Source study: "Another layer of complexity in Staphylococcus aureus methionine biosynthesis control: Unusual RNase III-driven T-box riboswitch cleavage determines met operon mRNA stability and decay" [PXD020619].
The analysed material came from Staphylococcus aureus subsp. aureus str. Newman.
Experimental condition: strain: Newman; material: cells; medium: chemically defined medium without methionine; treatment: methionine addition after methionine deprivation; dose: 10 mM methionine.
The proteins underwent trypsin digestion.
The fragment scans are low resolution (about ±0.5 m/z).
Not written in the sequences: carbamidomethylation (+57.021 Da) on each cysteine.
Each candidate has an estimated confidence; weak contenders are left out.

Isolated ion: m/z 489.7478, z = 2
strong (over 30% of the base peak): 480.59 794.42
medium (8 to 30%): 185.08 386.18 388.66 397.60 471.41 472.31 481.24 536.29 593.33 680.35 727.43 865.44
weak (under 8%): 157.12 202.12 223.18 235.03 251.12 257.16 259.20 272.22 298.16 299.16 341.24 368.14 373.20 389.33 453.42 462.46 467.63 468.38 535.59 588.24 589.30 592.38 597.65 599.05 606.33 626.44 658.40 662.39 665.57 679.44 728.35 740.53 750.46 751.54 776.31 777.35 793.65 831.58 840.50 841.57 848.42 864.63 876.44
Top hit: IANSGYTSR[Label:13C(6)15N(4)]
Assignment confidence: firm, 99%
Alternatives: none found
PTMs: a heavy SILAC label on R9; Monoisotopic mass: 977.4806 Da; Mass error: +0.5 ppm; Matched intensity: 65%; From protein: Pseudouridine synthase (rluB, A0A0H3K887); Position in protein: 12-20; Taxon: Staphylococcus aureus
Identified fragments: 157.12 -> a2, 185.08 -> y1 or b2, 272.22 -> y2, 299.16 -> b3, 368.14 -> b4-H2O, 373.20 -> y3, 386.18 -> b4, 388.66 -> y7-H2O++, 397.60 -> y7++, 480.59 -> parent-H2O++, 536.29 -> y4, 588.24 -> b6-H2O, 589.30 -> b6-NH3, 593.33 -> y5, 606.33 -> b6, 662.39 -> y6-H2O, 680.35 -> y6, 794.42 -> y7, 865.44 -> y8